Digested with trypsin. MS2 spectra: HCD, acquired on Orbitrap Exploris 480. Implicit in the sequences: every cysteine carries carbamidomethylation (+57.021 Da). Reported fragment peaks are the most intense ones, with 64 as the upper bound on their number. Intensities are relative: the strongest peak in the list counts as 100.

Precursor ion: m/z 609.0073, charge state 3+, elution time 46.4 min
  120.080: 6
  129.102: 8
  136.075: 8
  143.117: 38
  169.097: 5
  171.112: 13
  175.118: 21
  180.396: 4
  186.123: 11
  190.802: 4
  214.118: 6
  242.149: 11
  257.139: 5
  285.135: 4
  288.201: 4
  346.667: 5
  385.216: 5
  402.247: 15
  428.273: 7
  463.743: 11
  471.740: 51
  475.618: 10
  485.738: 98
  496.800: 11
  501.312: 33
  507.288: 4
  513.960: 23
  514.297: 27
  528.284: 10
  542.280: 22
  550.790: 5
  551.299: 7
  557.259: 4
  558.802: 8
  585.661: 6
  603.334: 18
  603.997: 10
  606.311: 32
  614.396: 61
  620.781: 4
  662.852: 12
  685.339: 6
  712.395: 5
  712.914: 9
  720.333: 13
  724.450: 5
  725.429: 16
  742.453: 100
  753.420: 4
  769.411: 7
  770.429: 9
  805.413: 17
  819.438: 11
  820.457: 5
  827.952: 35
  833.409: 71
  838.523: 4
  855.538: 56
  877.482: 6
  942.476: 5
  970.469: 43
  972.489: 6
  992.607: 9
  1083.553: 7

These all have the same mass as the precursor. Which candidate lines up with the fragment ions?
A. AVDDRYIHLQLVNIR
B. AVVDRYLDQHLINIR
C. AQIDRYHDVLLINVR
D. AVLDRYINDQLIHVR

Choice A, AVDDRYIHLQLVNIR.

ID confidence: near certain
Peak assignments:
Imm-Y 136.075
a2 143.117
b2 171.112
y1 175.118
VN-CO internal 186.123
VN internal 214.118
LQ internal 242.149
y2 288.201
y3-NH3 385.216
y3 402.247
y7^2 428.273
b8^2 485.738
y8^2 496.800
y4 501.312
y12^3 513.960
y12^3 M+1 514.297
b9^2 542.280
b5 557.259
p-NH3^3 603.334
b10^2 606.311
y5 614.396
b11^2 662.852
b6 720.333
y6-NH3 725.429
y6 742.453
b13^2 769.411
a7 805.413
y13-NH3^2 819.438
y13^2 827.952
b7 833.409
y7 855.538
y14^2 877.482
a8 942.476
b8 970.469
b9 1083.553